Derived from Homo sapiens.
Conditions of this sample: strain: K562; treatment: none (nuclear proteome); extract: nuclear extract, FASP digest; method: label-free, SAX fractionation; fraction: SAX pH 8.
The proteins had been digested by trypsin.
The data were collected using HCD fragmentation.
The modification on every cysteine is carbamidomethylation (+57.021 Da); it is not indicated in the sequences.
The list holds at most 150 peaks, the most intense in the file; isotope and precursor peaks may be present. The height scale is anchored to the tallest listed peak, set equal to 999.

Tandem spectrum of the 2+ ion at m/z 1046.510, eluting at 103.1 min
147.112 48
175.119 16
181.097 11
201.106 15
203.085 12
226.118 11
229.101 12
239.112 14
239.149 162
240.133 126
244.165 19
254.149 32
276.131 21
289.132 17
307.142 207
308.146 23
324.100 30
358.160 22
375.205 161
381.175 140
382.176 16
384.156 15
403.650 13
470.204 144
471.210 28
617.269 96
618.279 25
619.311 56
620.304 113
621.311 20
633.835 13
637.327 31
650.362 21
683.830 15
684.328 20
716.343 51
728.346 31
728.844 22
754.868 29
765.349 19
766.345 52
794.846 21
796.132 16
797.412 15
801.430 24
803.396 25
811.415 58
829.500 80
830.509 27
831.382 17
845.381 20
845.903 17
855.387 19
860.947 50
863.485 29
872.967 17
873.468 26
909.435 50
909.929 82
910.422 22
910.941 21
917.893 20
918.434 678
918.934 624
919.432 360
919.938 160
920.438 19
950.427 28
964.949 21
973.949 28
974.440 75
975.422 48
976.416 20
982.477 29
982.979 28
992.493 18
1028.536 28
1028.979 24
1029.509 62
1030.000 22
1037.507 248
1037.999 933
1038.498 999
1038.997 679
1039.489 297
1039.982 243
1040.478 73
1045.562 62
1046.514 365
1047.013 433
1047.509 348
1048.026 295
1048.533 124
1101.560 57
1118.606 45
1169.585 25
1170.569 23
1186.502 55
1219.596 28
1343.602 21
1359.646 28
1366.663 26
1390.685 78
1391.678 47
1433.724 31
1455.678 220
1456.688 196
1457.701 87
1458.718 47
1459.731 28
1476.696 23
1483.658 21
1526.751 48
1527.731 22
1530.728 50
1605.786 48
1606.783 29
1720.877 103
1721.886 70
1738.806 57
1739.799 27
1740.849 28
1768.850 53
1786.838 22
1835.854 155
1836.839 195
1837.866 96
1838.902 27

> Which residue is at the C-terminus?
Lysine, i.e. K.

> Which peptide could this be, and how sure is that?
QKPPADLRPDEEVFYCK
Match confidence: 0.99
Alternatives: n/a

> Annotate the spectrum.
y1 147.112, y2 307.142, y3 470.204, y4 617.269, y5 716.343, y6 845.381, y9 1186.502, y11 1455.678, y11^2 728.346, y14 1738.806, y15 1835.854, y15^2 918.434, y16^2 982.477, b6 637.327, y2-H2O 289.132, y15-H2O^2 909.435, b2-H2O 239.149, b2-NH3 240.133, b6-H2O 619.311, b6-NH3 620.304, b10-NH3 1101.560, b12-NH3 1359.646, b14-NH3 1605.786, b14-NH3^2 803.396, b15-NH3 1768.850, b16-NH3^2 964.949, precursor-H2O^2 1037.507, precursor-NH3^2 1037.999, int YC 324.100, int EEV 358.160, int PPAD 381.175, int PPADLR 650.362, y2 13C 308.146, int PPAD 13C 382.176, y3 13C 471.210, b6-NH3 13C 621.311, y11^2 13C 728.844, y15-H2O^2 13C 909.929, y15^2 13C 918.934, y15^2 13C2 919.432, y15^2 13C3 919.938, y16^2 13C 982.979, precursor-NH3^2 13C 1038.498, precursor-NH3^2 13C2 1038.997, precursor-NH3^2 13C3 1039.489, y11 13C 1456.688, y11 13C2 1457.701, b14-NH3 13C 1606.783, y14 13C 1739.799

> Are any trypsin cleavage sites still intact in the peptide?
No missed cleavages.